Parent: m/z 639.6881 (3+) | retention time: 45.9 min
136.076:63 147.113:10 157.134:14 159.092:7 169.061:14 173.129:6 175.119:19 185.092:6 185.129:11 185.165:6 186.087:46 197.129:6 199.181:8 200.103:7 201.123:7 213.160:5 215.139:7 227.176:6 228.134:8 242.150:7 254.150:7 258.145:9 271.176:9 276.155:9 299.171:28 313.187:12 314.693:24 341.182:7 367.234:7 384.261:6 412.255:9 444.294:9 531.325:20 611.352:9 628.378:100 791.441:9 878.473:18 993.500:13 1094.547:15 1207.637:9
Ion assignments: y1 175.119, y4 444.294, y5 531.325, y6 628.378, y6++ 314.693, y7 791.441, y8 878.473, y9 993.500, y10 1094.547, y11 1207.637, b2 186.087, b3 299.171, b4 412.255, b7 611.352, b2-NH3 169.061, a3 271.176, a4 384.261, internal LA-CO 157.134, internal PS 185.092, internal LA 185.129, internal VL-CO 185.165, internal LT-H2O 197.129, internal LL-CO 199.181, internal AGA 200.103, internal VL 213.160, internal LT 215.139, internal LL 227.176, internal GAV 228.134, internal QL 242.150, internal LAGA 313.187, internal PSGV 341.182, immonium Y 136.076
Proposed peptide: GQLLAGAVLTDSYPSGVIR, very strong, 99%
Calculated monoisotopic mass: 1916.0367 Da | Mass error: +3.0 ppm | Cleavages seen: 13 of 18 | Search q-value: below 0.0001 | From protein: Trimethylamine-N-oxide reductase (torA, B6ES41) | Location: 734-752 | Taxon: Aliivibrio salmonicida | Residues whose order the peaks leave open: G1-Q2, A5-A7, G16-I18

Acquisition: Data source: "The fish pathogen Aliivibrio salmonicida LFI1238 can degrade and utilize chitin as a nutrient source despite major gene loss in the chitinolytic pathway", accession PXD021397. This sample is of Aliivibrio salmonicida LFI1238 origin. Digest: trypsin. Precursors were fragmented using HCD; instrument: Q Exactive.